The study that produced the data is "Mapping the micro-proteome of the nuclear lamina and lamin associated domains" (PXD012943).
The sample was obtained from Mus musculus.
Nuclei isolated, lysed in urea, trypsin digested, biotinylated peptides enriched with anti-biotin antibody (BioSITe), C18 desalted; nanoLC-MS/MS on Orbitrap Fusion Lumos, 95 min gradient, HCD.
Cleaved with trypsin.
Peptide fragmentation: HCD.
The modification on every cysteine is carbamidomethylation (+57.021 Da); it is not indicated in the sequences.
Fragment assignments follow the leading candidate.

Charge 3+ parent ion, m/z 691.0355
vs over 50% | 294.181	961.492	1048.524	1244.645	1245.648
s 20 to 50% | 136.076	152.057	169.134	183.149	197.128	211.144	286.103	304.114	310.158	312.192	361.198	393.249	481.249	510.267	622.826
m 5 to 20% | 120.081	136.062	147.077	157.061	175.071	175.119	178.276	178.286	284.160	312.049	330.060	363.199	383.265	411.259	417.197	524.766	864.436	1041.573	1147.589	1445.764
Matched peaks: 175.119 is y1 +R, 363.199 is y3 +ST, 510.267 is y4 +F, 864.436 is y5 +K[Biotin], 961.492 is y6 +P, 481.249 is y6^2, 1048.524 is y7 +S, 524.766 is y7^2, 1147.589 is y8 +V, 1244.645 is y9 +P, 622.826 is y9^2, 175.071 is b2 +SS, 304.114 is b3 +E, 417.197 is b4 +L, 157.061 is b2-H2O, 286.103 is b3-H2O, 147.077 is a2, 169.134 is VP-CO internal, 183.149 is LP-CO internal, 197.128 is VP internal, 211.144 is LP internal, 284.160 is PVS internal, 294.181 is PLT-H2O internal, 312.192 is PLT internal, 411.259 is PLTV internal, 120.081 is F immonium, 1245.648 is y9+i
Possible identities:
  SSELPLTVPVSPK[Biotin]FSTR, 0.90
Mods: biotinylation on K13; Intensity explained: 77%; Protein match: Targeting protein for Xklp2 (Tpx2, A2APB8); Position in protein: 727-743; Organism: Mus musculus; Precursor neutral mass: 2070.085 Da